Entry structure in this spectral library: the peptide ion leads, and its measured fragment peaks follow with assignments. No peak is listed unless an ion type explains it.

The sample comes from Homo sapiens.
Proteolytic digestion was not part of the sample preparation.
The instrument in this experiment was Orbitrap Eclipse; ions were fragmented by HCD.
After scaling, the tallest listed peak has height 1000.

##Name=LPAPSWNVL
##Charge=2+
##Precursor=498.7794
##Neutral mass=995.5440
132.102;859 y1,159.092;292 W immonium,183.149;212 a2,211.144;225 b2,231.171;226 y2
282.181;192 b3,353.160;63 PSW-H2O internal,353.182;156 PAPS internal,371.171;65 PSW internal,379.235;104 b4
448.256;220 b5-H2O,466.267;353 b5,485.216;415 PSWN internal,539.263;124 PAPSW internal,584.285;216 PSWNV internal
624.355;113 a6,652.347;283 b6,653.301;103 PAPSWN internal,697.364;69 y6-H2O,738.394;283 a7
748.378;136 b7-H2O,749.364;220 b7-NH3,766.390;1000 b7,837.466;150 a8,847.450;71 b8-H2O
848.435;98 b8-NH3,865.459;169 b8
Certainty: probable

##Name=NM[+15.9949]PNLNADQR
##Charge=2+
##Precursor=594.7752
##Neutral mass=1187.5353
175.119;27 y1,212.103;54 PN internal,245.059;61 b2-NH3,262.086;318 b2,286.152;14 y2-NH3
295.140;12 b3-CH4SO,303.178;345 y2,325.187;19 PNL internal,418.205;25 y3,439.231;14 PNLN internal
455.724;23 y8-NH3 2+,464.237;114 y8 2+,489.242;48 y4,505.756;15 y9-CH4SO 2+,537.752;12 y9 2+
562.777;28 precursor-CH4SO 2+,569.237;12 b5-NH3,586.262;18 b5,603.285;119 y5,625.295;32 PNLNAD internal
716.369;96 y6,813.386;16 y7-NH3,830.412;82 y7,909.456;12 y8-H2O,910.440;50 y8-NH3
927.465;1000 y8
Certainty: confident

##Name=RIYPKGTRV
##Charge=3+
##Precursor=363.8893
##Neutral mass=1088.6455
112.087;101 R-NH3 immonium,136.076;418 Y immonium,242.198;216 a2,257.162;77 y2-NH3,270.193;445 b2
315.178;45 GTR internal,329.207;39 y6 2+,375.237;51 y3,405.262;478 a3,414.249;32 y4-H2O
415.246;68 b3-H2O,416.233;58 b3-NH3,432.258;834 y4,433.258;1000 b3,543.327;68 y5-NH3
560.353;285 y5,640.380;28 y6-NH3,657.408;98 y6
Certainty: confident

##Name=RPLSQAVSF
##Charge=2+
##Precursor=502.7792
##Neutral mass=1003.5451
120.081;501 F immonium,143.118;38 AV-CO internal,159.113;45 VS-CO internal,166.086;727 y1,171.113;15 AV internal
187.108;77 VS internal,216.098;16 SQ internal,235.108;93 y2-H2O,254.162;31 b2,258.145;25 AVS internal
282.667;116 b5-H2O 2+,291.672;39 b5 2+,318.185;15 b6-H2O 2+,318.678;26 b6-NH3 2+,327.191;150 b6 2+
334.177;16 y3-H2O,367.246;52 b3,376.725;27 b7 2+,411.237;18 b8-H2O 2+,411.729;19 b8-NH3 2+
420.241;82 b8 2+,436.267;26 b4-H2O,454.278;40 b4,493.779;24 precursor-H2O 2+,554.341;38 a5
582.337;303 b5,625.379;269 a6,636.349;28 b6-NH3,653.374;1000 b6,724.447;790 a7
735.418;22 b7-NH3,752.442;791 b7,811.480;110 a8,821.463;101 b8-H2O,839.474;259 b8
Certainty: confident